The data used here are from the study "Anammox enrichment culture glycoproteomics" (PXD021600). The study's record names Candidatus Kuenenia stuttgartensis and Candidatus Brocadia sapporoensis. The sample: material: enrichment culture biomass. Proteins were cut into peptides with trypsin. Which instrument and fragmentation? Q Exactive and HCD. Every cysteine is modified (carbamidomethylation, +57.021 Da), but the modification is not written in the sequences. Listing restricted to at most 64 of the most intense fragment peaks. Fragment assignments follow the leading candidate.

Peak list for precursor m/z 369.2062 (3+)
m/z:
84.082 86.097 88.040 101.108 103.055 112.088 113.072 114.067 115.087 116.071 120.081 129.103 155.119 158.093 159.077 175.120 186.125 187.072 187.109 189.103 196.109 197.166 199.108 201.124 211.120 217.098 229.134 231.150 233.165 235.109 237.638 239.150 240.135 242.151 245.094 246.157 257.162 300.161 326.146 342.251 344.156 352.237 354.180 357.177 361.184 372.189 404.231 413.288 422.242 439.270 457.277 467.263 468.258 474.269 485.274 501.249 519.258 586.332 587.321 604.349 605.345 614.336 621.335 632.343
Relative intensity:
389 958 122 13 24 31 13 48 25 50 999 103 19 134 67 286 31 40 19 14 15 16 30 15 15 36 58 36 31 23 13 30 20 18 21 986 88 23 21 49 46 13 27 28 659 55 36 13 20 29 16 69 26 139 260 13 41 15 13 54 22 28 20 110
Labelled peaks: 175.120 is y1 +R, 246.157 is y2 +A, 361.184 is y3 +D, 474.269 is y4 +L, 237.638 is y4++, 621.335 is y5 +F, 186.125 is b2 +KG, 257.162 is b3 +A, 485.274 is b5 +LD, 632.343 is b6 +F, 158.093 is y1-NH3, 229.134 is y2-NH3, 344.156 is y3-NH3, 239.150 is b3-H2O, 240.135 is b3-NH3, 352.237 is b4-H2O, 467.263 is b5-H2O, 614.336 is b6-H2O, 101.108 is a1, 457.277 is a5, 604.349 is a6, 159.077 is internal DA-CO, 187.072 is internal DA, 242.151 is internal GAL, 357.177 is internal GALD, 84.082 is Imm-K-NH3, 86.097 is Imm-L/I, 88.040 is Imm-D, 112.088 is Imm-R-NH3, 120.081 is Imm-F
Assignment: KGALDFLDAR (99%)
Modified residues: none | Calculated mass: 1104.5928 Da | Error: +3.6 ppm | Intensity explained: 86% | Bonds covered: 7 of 9 | Protein match: Putative PQQ biosynthesis protein C (pqqC, Q1PYI1) | Protein positions: 214-223 | Neutral mass: 1104.597 Da